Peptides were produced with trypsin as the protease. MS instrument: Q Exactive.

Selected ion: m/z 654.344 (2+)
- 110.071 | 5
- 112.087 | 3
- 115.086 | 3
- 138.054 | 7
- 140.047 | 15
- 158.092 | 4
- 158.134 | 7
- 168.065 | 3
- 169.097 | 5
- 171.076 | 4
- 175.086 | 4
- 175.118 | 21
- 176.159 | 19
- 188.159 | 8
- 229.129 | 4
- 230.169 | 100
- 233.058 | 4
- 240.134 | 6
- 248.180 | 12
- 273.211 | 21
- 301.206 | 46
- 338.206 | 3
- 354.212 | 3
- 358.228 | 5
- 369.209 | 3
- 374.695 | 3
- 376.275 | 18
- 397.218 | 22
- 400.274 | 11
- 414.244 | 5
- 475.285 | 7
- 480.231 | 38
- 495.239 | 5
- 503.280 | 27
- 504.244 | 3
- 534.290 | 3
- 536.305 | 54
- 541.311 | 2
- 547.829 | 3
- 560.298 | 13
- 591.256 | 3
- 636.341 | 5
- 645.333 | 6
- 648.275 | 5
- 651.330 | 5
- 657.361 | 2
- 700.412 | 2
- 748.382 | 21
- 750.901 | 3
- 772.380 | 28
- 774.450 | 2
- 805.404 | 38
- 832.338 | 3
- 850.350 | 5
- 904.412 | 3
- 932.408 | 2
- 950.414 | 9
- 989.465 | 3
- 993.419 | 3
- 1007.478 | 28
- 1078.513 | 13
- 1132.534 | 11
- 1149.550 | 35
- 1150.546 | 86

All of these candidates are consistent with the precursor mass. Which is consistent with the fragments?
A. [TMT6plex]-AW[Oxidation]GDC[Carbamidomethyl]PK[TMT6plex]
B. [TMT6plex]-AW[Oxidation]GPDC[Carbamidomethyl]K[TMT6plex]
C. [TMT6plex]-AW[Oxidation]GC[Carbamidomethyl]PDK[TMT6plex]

Answer: B

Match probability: 90%
Ions assigned:
- cleaved tag, 230.169
- a1, 273.211
- b1, 301.206
- y4²⁺, 374.695
- y1, 376.275
- a2, 475.285
- y6-H2O²⁺, 495.239
- b2, 503.280
- y6²⁺, 504.244
- y2, 536.305
- b3, 560.298
- precursor-H2O²⁺, 645.333
- y3, 651.330
- y4, 748.382
- b5, 772.380
- y5, 805.404
- a6, 904.412
- b6, 932.408
- y6-H2O, 989.465
- y6, 1007.478